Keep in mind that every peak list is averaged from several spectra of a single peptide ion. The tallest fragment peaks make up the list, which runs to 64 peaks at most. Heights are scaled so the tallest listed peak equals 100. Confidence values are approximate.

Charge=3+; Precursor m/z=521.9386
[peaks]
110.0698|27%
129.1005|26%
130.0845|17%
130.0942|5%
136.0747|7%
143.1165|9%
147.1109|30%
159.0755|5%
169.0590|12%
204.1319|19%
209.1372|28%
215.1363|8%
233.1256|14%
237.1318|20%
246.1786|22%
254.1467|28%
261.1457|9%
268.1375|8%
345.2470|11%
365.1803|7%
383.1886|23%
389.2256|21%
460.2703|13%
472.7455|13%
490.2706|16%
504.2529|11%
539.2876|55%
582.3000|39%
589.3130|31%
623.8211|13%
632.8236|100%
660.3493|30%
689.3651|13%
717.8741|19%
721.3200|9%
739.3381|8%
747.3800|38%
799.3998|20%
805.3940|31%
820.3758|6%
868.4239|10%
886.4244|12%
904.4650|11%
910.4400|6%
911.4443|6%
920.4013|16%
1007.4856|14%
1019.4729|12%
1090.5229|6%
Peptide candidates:
1. EGITRPYSAEDVVK (confidence 0.99)
Modifications: none
Chemical formula: C68H110N18O24
Calculated mass: 1562.7940 Da
Cleavages seen: 13 of 13
Taxon: Escherichia coli
Residues whose order the peaks leave open: none
Peak annotations: 632.8236: y11^2; 539.2876: b5-H2O; 582.3000: y10^2; 747.3800: y7; 589.3130: y5; 147.1109: y1; 660.3493: y6; 129.1005: y1-H2O; 383.1886: b4-H2O; 246.1786: y2; 799.3998: b7-H2O; 717.8741: y13^2; 130.0845: y1-NH3; 1007.4856: y9; 689.3651: y12^2; 460.2703: y4; 623.8211: y11-H2O^2; 169.0590: b2-H2O; 886.4244: b8-H2O; 345.2470: y3; 504.2529: y9^2; 215.1363: int IT; 136.0747: imm. Y; 911.4443: y8 isotope; 910.4400: y8; 159.0755: a2

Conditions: The sample was sourced from Escherichia coli. For these spectra the fragmentation method was HCD.